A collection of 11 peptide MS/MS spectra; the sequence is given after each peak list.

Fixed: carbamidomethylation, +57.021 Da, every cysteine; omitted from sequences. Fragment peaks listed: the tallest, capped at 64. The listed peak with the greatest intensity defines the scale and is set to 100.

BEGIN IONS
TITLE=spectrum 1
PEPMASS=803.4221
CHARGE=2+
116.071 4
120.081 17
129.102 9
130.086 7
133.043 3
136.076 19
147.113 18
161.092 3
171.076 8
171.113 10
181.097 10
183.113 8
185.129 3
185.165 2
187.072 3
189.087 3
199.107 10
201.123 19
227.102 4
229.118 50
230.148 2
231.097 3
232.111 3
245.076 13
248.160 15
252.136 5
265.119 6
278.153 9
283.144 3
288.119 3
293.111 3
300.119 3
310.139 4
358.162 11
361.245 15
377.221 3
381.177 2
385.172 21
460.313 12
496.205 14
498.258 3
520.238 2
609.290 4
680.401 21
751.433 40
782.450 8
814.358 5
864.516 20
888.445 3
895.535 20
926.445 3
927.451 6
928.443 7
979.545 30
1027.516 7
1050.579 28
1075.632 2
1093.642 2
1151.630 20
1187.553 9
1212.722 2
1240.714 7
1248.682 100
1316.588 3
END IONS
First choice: LDEPTADIAGYVLTK
How sure: very high
Order not shown by the fragments: L1-D2, G10-Y11
Assigned peaks: 129.102 = y1-H2O, 130.086 = y1-NH3, 136.076 = immonium Y, 147.113 = y1, 171.113 = int PT-CO, 181.097 = int PT-H2O, 185.129 = int IA, 187.072 = int AD, 199.107 = int PT, 201.123 = a2, 227.102 = int EP, 229.118 = b2, 230.148 = y2-H2O, 245.076 = int DE, 248.160 = y2, 288.119 = int TAD, 358.162 = b3, 361.245 = y3, 385.172 = int PTAD, 460.313 = y4, 498.258 = int PTADI, 609.290 = b6-H2O, 680.401 = y6, 751.433 = y7, 864.516 = y8, 926.445 = b9, 979.545 = y9, 1050.579 = y10, 1151.630 = y11, 1248.682 = y12

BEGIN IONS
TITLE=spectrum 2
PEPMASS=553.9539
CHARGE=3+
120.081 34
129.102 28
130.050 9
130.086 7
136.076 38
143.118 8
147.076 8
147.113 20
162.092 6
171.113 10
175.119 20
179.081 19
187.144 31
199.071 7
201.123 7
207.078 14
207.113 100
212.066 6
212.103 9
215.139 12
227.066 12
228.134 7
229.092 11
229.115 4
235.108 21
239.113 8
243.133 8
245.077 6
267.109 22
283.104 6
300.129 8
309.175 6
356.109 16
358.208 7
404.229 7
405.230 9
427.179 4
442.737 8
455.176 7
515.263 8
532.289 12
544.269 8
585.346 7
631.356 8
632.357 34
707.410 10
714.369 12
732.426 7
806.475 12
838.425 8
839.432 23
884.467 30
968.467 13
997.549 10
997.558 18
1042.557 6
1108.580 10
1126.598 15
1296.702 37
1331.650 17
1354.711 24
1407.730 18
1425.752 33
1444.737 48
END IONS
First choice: SFEGLELGNQARPNK
How sure: very high
Order not shown by the fragments: S1-F2, G4-L5, G8-Q10, A11-R12, P13-N14
Assigned peaks: 120.081 = immonium F, 129.102 = y1-H2O, 130.086 = y1-NH3, 147.113 = y1, 207.113 = a2, 235.108 = b2, 300.129 = int GNQ, 358.208 = y3, 442.737 = y8 2+, 585.346 = y5, 884.467 = y8, 997.558 = y9, 1108.580 = y10-H2O, 1126.598 = y10, 1296.702 = y12, 1407.730 = y13-H2O, 1425.752 = y13

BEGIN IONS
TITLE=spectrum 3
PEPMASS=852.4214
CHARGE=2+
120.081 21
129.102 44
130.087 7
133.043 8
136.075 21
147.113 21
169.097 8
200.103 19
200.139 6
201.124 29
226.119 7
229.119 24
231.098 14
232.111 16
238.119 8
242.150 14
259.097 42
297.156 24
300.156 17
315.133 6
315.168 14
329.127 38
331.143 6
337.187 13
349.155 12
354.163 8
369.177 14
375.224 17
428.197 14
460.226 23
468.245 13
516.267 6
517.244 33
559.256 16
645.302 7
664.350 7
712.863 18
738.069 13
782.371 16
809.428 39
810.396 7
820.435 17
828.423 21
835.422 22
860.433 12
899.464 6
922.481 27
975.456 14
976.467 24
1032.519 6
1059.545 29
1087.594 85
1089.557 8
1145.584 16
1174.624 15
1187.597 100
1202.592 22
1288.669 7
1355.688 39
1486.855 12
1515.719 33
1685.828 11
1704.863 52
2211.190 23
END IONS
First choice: DIACVIHIHQPACVA
How sure: very high
Order not shown by the fragments: D1-I2, C4-V5, I6-I8, P11-A12, V14-A15
Assigned peaks: 133.043 = immonium C(cam), 201.124 = a2, 229.119 = b2, 297.156 = int QPA, 300.156 = b3, 329.127 = int PAC, 331.143 = y3-H2O, 349.155 = y3, 428.197 = int PACV, 516.267 = int HIHQ, 517.244 = y5, 559.256 = b5, 645.302 = y6, 922.481 = b8, 1059.545 = b9, 1145.584 = y10, 1187.597 = b10, 1355.688 = b12, 1515.719 = b13

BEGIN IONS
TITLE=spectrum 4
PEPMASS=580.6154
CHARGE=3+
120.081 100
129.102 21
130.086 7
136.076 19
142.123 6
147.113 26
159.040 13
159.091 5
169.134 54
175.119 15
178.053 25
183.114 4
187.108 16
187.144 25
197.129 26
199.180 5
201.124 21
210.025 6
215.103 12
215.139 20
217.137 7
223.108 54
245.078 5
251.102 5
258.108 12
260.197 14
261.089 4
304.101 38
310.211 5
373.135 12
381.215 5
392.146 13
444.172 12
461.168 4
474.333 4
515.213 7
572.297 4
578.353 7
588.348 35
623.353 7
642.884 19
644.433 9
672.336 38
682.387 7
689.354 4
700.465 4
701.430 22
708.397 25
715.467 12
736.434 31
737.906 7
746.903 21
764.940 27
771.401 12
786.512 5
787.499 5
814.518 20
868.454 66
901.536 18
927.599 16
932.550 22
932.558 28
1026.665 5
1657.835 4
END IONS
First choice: VSFDEFFPVYQSFK
How sure: high
Order not shown by the fragments: V1-S2, F3-F7, Y10-Q11, S12-F13
Assigned peaks: 120.081 = immonium F, 129.102 = y1-H2O, 130.086 = y1-NH3, 136.076 = immonium Y, 147.113 = y1, 187.108 = b2, 381.215 = y3, 392.146 = int FDE, 672.336 = y5, 771.401 = y6, 868.454 = y7

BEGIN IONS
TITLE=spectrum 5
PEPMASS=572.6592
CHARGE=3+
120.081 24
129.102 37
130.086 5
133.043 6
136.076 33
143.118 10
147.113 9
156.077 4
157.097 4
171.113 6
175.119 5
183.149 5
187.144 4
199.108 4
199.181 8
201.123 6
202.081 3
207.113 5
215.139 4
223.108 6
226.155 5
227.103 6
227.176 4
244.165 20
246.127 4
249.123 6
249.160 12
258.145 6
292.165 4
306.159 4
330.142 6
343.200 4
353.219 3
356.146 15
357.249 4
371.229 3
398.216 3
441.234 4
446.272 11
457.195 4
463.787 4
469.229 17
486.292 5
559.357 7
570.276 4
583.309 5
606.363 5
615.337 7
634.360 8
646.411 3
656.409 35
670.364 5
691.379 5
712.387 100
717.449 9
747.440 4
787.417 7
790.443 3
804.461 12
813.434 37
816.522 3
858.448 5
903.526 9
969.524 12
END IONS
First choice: YKQTLLGVTPEELPK
How sure: very high
Order not shown by the fragments: Y1-K2, Q3-L5
Assigned peaks: 129.102 = y1-H2O, 130.086 = y1-NH3, 136.076 = immonium Y, 143.118 = int LG-CO, 147.113 = y1, 157.097 = int GV, 171.113 = int LG, 187.144 = int TL-CO, 199.108 = int TP, 199.181 = int LL-CO, 201.123 = int VT, 215.139 = int TL, 226.155 = y2-H2O, 227.103 = int PE, 227.176 = int LL, 244.165 = y2, 258.145 = int GVT, 292.165 = b2, 343.200 = int QTL, 356.146 = int PEE, 357.249 = y3, 371.229 = int LGVT, 398.216 = y7-H2O 2+, 457.195 = int TPEE, 469.229 = int PEEL, 486.292 = y4, 606.363 = a5, 615.337 = y5, 634.360 = b5, 712.387 = y6, 747.440 = b6, 804.461 = b7, 813.434 = y7, 903.526 = b8, 969.524 = y9

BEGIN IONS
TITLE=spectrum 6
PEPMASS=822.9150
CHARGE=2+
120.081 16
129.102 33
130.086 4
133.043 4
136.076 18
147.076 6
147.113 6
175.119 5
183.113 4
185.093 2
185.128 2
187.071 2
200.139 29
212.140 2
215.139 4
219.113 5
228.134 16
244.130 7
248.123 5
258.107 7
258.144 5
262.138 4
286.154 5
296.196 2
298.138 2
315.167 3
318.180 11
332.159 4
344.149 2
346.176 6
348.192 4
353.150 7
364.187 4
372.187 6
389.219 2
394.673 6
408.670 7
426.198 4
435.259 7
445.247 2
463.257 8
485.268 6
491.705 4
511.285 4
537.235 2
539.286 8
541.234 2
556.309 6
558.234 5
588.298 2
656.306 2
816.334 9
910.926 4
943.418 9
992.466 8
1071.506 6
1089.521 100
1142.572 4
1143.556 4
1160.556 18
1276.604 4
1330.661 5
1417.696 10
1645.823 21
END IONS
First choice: NISGLAPPASTTSWDK
How sure: very high
Order not shown by the fragments: N1-I2, P8-W14
Assigned peaks: 129.102 = y1-H2O, 130.086 = y1-NH3, 147.113 = y1, 185.128 = int LA, 200.139 = a2, 228.134 = b2, 244.130 = y2-H2O, 258.144 = int ISG, 262.138 = y2, 298.138 = b3-NH3, 315.167 = b3, 372.187 = b4, 485.268 = b5, 539.286 = b6-NH3, 556.309 = b6, 992.466 = y9, 1071.506 = y10-H2O, 1089.521 = y10, 1160.556 = y11, 1330.661 = y13, 1417.696 = y14

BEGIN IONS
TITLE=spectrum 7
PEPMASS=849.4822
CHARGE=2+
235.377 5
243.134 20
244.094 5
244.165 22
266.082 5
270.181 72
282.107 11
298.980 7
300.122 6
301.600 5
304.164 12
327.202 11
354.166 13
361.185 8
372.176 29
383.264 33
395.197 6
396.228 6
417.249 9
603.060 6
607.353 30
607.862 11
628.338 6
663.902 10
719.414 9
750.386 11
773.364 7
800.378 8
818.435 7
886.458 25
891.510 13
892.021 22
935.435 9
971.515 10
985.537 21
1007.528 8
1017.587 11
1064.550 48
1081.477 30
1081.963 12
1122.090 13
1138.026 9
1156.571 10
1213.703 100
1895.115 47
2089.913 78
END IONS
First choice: ELELPVGQLLGLFNR
How sure: high
Order not shown by the fragments: E1-L2, P5-V6, G7-L9, L10-R15
Assigned peaks: 243.134 = b2, 354.166 = b3-H2O, 372.176 = b3, 607.353 = y11 2+, 663.902 = y12 2+, 719.414 = y6, 1017.587 = y9, 1213.703 = y11

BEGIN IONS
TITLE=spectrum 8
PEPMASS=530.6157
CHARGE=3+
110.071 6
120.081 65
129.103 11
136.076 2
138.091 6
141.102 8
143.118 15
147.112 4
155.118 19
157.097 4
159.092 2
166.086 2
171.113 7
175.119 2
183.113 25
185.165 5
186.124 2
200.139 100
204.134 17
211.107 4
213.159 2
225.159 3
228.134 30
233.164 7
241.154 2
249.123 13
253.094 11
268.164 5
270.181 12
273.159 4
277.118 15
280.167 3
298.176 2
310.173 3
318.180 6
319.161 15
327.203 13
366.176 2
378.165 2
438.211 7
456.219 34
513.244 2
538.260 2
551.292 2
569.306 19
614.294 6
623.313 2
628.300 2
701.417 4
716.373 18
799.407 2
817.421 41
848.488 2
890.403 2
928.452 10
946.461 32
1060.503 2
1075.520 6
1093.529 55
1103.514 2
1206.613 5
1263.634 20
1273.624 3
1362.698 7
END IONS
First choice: NLVGLFETFLHDGK
How sure: very high
Order not shown by the fragments: N1-L2
Assigned peaks: 110.071 = immonium H, 120.081 = immonium F, 129.103 = y1-H2O, 143.118 = int GL-CO, 147.112 = y1, 157.097 = int VG, 171.113 = int GL, 185.165 = int LV-CO, 186.124 = y2-H2O, 200.139 = a2, 204.134 = y2, 211.107 = b2-NH3, 213.159 = int LV, 228.134 = b2, 249.123 = int TF, 253.094 = int HD, 270.181 = int LVG, 277.118 = int FE, 310.173 = b3-NH3, 318.180 = int GLF, 319.161 = y3, 327.203 = b3, 366.176 = int LHD, 378.165 = int FET, 438.211 = y4-H2O, 456.219 = y4, 513.244 = int FLHD, 538.260 = y9-H2O 2+, 551.292 = y5-H2O, 569.306 = y5, 623.313 = y11-H2O 2+, 716.373 = y6, 799.407 = y7-H2O, 817.421 = y7, 928.452 = y8-H2O, 946.461 = y8, 1075.520 = y9-H2O, 1093.529 = y9, 1206.613 = y10, 1263.634 = y11, 1362.698 = y12

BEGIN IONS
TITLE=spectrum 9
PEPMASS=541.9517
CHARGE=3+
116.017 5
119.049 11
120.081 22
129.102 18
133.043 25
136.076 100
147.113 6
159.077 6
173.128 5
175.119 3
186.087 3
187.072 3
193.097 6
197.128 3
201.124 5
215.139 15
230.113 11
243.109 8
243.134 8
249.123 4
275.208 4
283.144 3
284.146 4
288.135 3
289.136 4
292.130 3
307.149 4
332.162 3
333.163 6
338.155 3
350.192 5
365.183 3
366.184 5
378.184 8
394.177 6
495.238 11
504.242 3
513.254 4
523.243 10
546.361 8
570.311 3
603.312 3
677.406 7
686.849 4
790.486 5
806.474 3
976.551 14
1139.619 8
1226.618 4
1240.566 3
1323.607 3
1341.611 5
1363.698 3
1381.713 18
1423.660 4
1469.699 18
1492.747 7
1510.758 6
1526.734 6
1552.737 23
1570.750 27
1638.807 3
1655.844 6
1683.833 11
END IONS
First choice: LEGGQYGELMSALKK
How sure: very high
Order not shown by the fragments: G3-Q5, G7-E8, S11-L13
Assigned peaks: 129.102 = y1-H2O, 136.076 = immonium Y, 147.113 = y1, 215.139 = a2, 243.109 = int GGQ, 243.134 = b2, 275.208 = y2, 332.162 = int LMS, 546.361 = y5, 570.311 = y10 2+, 677.406 = y6, 790.486 = y7, 976.551 = y9, 1139.619 = y10, 1363.698 = y13-H2O, 1381.713 = y13, 1492.747 = y14-H2O, 1510.758 = y14

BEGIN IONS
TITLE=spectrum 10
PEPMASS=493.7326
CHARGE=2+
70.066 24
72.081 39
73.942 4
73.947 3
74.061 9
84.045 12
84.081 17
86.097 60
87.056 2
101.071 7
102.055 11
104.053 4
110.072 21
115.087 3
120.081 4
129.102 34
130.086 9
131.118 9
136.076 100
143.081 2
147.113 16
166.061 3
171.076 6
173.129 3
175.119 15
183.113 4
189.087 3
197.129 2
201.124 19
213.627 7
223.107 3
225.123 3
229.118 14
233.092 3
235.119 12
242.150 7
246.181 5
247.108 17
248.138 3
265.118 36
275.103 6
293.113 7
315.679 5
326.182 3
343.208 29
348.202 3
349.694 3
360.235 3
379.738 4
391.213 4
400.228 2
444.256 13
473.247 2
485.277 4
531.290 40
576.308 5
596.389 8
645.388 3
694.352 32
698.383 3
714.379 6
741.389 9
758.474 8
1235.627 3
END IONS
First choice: EYYSTPAR
How sure: very high
Order not shown by the fragments: E1-Y2, P6-A7
Assigned peaks: 70.066 = immonium P, 74.061 = immonium T, 84.045 = immonium E-H2O, 102.055 = a1, 136.076 = immonium Y, 171.076 = int ST-H2O, 175.119 = y1, 189.087 = int ST, 213.627 = y4-H2O 2+, 265.118 = a2, 275.103 = b2-H2O, 293.113 = b2, 326.182 = y3-NH3, 343.208 = y3, 444.256 = y4, 531.290 = y5, 694.352 = y6

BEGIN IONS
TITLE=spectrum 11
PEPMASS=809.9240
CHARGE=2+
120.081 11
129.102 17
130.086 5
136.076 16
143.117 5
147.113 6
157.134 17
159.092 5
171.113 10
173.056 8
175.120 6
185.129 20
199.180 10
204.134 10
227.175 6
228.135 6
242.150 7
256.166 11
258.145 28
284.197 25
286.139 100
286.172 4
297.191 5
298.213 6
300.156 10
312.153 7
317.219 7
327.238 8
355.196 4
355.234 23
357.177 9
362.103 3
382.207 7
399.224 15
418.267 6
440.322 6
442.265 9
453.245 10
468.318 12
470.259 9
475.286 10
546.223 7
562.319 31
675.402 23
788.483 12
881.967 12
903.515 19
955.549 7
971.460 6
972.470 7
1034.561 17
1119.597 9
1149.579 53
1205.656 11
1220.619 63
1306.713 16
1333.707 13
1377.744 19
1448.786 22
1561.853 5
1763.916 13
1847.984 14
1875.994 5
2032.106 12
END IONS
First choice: DGLLADMDIISGTLGK
How sure: very high
Order not shown by the fragments: D1-G2
Assigned peaks: 129.102 = y1-H2O, 130.086 = y1-NH3, 143.117 = int GL-CO, 147.113 = y1, 157.134 = int LA-CO, 171.113 = int GL, 173.056 = b2, 185.129 = int LA, 199.180 = int LL-CO, 204.134 = y2, 227.175 = int LL, 258.145 = a3, 284.197 = int GLL, 286.139 = b3, 298.213 = int LLA, 300.156 = int LAD, 317.219 = y3, 355.234 = int GLLA, 362.103 = int DMD, 399.224 = b4, 418.267 = y4, 442.265 = a5, 470.259 = b5, 475.286 = y5, 562.319 = y6, 675.402 = y7, 788.483 = y8, 903.515 = y9, 1034.561 = y10, 1149.579 = y11, 1220.619 = y12, 1333.707 = y13

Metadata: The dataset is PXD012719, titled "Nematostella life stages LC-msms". The sample derives from Nematostella vectensis. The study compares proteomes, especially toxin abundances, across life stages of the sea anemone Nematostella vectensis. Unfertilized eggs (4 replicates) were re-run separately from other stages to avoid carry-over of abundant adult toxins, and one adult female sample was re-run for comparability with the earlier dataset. The protein sample was treated with trypsin for digestion. Source instrument: Q Exactive. The software merged each recognised isotope cluster into one peak at charge 1.